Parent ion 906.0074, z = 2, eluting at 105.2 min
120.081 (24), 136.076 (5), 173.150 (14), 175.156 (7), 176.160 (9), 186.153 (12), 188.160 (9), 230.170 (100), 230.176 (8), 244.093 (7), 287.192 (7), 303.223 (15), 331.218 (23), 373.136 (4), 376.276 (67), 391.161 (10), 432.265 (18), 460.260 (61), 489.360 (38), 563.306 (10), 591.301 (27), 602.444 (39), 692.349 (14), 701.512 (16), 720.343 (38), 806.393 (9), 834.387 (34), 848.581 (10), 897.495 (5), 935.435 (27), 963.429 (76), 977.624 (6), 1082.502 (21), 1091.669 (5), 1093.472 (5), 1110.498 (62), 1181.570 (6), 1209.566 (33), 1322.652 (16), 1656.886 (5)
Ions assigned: y1 = 376.276, y2 = 489.360, y3 = 602.444, y4 = 701.512, y5 = 848.581, y6 = 977.624, y7 = 1091.669, b1 = 331.218, b2 = 460.260, b3 = 591.301, b4 = 720.343, b5 = 834.387, b6 = 963.429, b7 = 1110.498, b8 = 1209.566, b9 = 1322.652, b7-17 = 1093.472, a1 = 303.223, a2 = 432.265, a3 = 563.306, a4 = 692.349, a5 = 806.393, a6 = 935.435, a7 = 1082.502, a8 = 1181.570, prec-17(2+) = 897.495, int. EN = 244.093, int. ENE = 373.136, int. NEF = 391.161, immonium F = 120.081, tag ion = 230.170
Proposed sequence: [TMT6plex]-TEMENEFVLIK[TMT6plex] - near certain, 99%
Mods: a TMT 6/10/11-plex tag on the N-terminus and a TMT 6/10/11-plex tag on K11
Theoretical neutral mass: 1809.9952 Da
Precursor mass error: +2.8 ppm
Bond coverage: 10 of 10
Organism: Homo sapiens
Measured neutral mass: 1810.000 Da
Order taken from the database: none

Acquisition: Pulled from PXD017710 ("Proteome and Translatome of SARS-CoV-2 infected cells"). Biological source: Homo sapiens. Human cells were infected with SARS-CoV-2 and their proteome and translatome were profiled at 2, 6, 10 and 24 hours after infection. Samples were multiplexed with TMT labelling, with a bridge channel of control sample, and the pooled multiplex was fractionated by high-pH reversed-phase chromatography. The sample: run type: fraction series; material: cells; fraction: 3. Peptides were produced with trypsin as the protease. Instrument and fragmentation method: Q Exactive HF, HCD.